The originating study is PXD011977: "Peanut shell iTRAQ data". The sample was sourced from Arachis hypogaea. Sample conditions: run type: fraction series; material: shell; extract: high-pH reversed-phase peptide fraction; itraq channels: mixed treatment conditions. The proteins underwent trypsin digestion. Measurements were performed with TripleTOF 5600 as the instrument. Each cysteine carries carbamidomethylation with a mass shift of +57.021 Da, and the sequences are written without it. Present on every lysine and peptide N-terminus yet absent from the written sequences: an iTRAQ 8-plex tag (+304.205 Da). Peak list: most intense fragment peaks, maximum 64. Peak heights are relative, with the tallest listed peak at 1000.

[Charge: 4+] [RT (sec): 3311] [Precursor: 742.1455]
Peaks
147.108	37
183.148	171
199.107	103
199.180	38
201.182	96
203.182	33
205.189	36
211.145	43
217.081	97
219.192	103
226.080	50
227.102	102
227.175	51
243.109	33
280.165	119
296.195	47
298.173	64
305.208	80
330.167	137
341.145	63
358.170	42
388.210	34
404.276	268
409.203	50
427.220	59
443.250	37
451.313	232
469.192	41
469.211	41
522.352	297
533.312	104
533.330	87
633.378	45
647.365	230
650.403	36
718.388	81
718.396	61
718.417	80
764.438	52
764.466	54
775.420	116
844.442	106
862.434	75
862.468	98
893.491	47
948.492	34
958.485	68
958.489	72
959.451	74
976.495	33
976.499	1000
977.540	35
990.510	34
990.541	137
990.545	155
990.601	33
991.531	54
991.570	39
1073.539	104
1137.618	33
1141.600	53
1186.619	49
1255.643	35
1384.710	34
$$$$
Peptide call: VENAGSNPISEILLSFPENQAK
How sure: confident
PTMs: only the fixed ones | Chemical formula: C117[13C]14H213N33[15N]2O42 | Bond coverage: 16 of 21 | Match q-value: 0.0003 | Order not fixed by the main ion series: S10-S15
Interpreted peaks: internal PI-CO 183.148, internal PE-CO 199.107, internal IL-CO 199.180, internal PI 211.145, internal SE 217.081, internal PE 227.102, internal IL 227.175, internal NQ 243.109, internal PIS-H2O 280.165, internal PIS 298.173, whole tag 305.208, internal PEN 341.145, b1 404.276, internal ISEI 443.250, y1 451.313, y2 522.352, b2 533.330, y3-NH3 633.378, b3 647.365, y3 650.403, b4 718.396, y4 764.466, b5 775.420, b6-H2O 844.442, b6 862.468, y5 893.491, b7-H2O 958.489, b7-NH3 959.451, b7 976.499, y6 990.545, b8 1073.539, y7 1137.618, b9 1186.619, b10-H2O 1255.643, b11-H2O 1384.710